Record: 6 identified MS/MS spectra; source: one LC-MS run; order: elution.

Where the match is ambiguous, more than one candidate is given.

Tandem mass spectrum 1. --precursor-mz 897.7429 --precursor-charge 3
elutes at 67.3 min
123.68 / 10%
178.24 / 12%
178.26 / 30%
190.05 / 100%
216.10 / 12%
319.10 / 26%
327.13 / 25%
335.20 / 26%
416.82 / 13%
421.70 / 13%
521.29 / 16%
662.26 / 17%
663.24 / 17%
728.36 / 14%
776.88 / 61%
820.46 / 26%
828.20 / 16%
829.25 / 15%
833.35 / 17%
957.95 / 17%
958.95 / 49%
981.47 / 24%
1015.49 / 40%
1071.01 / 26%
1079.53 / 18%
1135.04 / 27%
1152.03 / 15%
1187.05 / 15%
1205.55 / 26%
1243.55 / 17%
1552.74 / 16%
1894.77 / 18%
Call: [+42.0106]-M[+15.9949]ESQQLSNYPHISHGSAC[+71.0371]ASVTSK
Confidence: 90%
Also possible: n/a
Matched peaks:
ion	m/z
b(1)	190.05
y(15)(2+)	776.88
y(18)(2+)	958.95
y(19)(2+)	1015.49
y(21)-NH3(2+)	1135.04
y(3)	335.20
y(20)-NH3(2+)	1071.01
b(2)	319.10
y(12)	1205.55
y(10)	981.47
y(20)(2+)	1079.53
b(5)	662.26
y(15)	1552.74
y(5)	521.29
y(22)(2+)	1187.05
y(14)(2+)	728.36
SQ internal	216.10

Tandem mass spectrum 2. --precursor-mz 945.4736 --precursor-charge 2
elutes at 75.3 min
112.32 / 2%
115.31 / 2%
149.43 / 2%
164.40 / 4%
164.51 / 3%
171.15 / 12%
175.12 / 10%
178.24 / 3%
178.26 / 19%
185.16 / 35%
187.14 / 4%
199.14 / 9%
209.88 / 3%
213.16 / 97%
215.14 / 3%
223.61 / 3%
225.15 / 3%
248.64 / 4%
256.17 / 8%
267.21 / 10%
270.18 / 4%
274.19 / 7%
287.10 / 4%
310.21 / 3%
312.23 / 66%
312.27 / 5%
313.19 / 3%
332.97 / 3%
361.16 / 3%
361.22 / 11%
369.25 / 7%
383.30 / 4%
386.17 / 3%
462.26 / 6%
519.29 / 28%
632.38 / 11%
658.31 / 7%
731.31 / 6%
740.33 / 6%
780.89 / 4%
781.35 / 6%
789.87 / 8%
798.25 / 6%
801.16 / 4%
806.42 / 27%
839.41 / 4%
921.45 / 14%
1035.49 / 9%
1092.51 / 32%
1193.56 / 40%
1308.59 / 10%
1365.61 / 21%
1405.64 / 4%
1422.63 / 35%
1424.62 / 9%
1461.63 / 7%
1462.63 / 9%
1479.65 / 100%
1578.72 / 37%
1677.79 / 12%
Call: VIVVGGGDTGNDC[+71.0371]LGTSVR
Confidence: 90%
Also possible: n/a
Matched peaks:
ion	m/z
y(15)	1479.65
b(2)	213.16
b(3)	312.23
y(11)	1193.56
y(16)	1578.72
a(2)	185.16
y(14)	1422.63
y(10)	1092.51
y(5)	519.29
y(7)	806.42
y(13)	1365.61
y(8)	921.45
VV-CO internal	171.15
y(17)	1677.79
y(3)	361.22
y(6)	632.38
y(12)	1308.59
y(1)	175.12
y(15)-NH3	1462.63
VV internal	199.14
y(9)	1035.49
y(16)(2+)	789.87
VVG internal	256.17
y(15)-H2O	1461.63
IVVG internal	369.25
y(2)	274.19
y(4)	462.26
y(15)(2+)	740.33
y(16)-NH3(2+)	781.35
GND internal	287.10
VVGG internal	313.19

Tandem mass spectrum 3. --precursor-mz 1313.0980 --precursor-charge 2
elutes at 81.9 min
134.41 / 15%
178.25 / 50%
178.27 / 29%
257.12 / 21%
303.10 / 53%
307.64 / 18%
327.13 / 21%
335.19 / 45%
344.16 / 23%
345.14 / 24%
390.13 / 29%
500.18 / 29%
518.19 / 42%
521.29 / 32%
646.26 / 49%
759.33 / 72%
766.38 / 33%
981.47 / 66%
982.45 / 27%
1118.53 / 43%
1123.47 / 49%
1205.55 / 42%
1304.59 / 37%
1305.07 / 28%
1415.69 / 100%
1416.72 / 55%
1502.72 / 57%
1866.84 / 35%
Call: [+42.0106]-MESQQLSNYSPISHGSAC[+71.0371]ASVTSK
Confidence: 90%
Also possible: n/a
Matched peaks:
ion	m/z
y(14)	1415.69
b(6)	759.33
y(10)	981.47
y(15)	1502.72
b(2)	303.10
b(5)	646.26
b(9)	1123.47
y(3)	335.19
y(11)	1118.53
y(12)	1205.55
b(4)	518.19
parent-NH3(2+)	1304.59
y(18)	1866.84
y(7)	766.38
y(5)	521.29
b(3)	390.13
b(4)-H2O	500.18
SQQ internal	344.16
QQ internal	257.12

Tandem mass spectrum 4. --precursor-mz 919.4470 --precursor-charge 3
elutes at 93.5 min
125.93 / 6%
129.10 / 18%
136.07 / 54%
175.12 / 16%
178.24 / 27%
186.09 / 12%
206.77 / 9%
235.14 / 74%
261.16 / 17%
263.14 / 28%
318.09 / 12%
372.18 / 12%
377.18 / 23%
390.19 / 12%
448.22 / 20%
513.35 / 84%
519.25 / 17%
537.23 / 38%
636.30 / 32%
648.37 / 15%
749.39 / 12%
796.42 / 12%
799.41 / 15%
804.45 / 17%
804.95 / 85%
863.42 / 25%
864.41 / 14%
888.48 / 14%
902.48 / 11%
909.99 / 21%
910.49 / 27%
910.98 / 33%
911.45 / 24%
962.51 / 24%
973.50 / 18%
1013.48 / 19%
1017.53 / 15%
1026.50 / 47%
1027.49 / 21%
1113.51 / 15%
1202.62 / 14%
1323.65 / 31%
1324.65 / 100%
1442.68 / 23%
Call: YVNAATGKPAPMISDDVYNIVM[Oxidation]ENK
Confidence: 99%
Also possible: n/a
Matched peaks:
ion	m/z
a(2)	235.14
imm. Y	136.07
y(8)	1026.50
y(4)	537.23
y(5)	636.30
b(2)	263.14
y(7)	863.42
b(3)	377.18
b(4)	448.22
b(10)	973.50
y(1)-H2O	129.10
b(5)	519.25
y(2)	261.16
y(3)-H2O	372.18
y(3)	390.19
y(6)	749.39
SDD internal	318.09
b(9)	902.48

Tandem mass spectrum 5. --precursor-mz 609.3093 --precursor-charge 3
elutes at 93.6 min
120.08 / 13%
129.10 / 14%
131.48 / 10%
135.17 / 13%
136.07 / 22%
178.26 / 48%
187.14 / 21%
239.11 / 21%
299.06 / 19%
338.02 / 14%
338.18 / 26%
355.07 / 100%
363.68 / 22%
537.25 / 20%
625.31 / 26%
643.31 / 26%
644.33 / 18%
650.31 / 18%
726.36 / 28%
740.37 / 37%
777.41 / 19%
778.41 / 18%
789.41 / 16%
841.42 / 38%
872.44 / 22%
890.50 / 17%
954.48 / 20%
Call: THVFSATQLTAM[Oxidation]FIDK
Confidence: 90%
Also possible: n/a
Matched peaks:
ion	m/z
y(7)	841.42
y(6)	740.37
b(13)(2+)	726.36
b(6)	643.31
b(6)-H2O	625.31
b(3)	338.18
b(7)-H2O(2+)	363.68
y(8)	954.48
y(7)-CH4SO	777.41
y(8)-CH4SO	890.50
y(1)-H2O	129.10
imm. F	120.08

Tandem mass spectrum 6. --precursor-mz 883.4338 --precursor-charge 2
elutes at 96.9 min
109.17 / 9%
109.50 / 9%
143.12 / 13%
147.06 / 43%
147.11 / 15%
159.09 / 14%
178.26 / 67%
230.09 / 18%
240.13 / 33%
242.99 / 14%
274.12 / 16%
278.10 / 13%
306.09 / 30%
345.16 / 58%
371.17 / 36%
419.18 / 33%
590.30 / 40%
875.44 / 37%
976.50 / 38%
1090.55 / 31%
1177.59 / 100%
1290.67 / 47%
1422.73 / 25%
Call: AVC[+71.0371]MLSNTTAIADAWK
Confidence: 90%
Also possible: n/a
Matched peaks:
ion	m/z
y(11)	1177.59
b(3)	345.16
y(12)	1290.67
y(5)	590.30
y(9)	976.50
y(10)	1090.55
C[+71.0371]M internal	306.09
VC[+71.0371] internal	274.12
y(1)	147.11
C[+71.0371]M-CO internal	278.10
a(2)	143.12

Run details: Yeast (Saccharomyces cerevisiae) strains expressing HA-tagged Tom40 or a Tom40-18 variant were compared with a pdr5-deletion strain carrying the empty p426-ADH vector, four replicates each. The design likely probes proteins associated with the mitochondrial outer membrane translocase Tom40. Conditions of this sample: organism: Saccharomyces cerevisiae. The proteins had been digested by trypsin. Fragmented using HCD.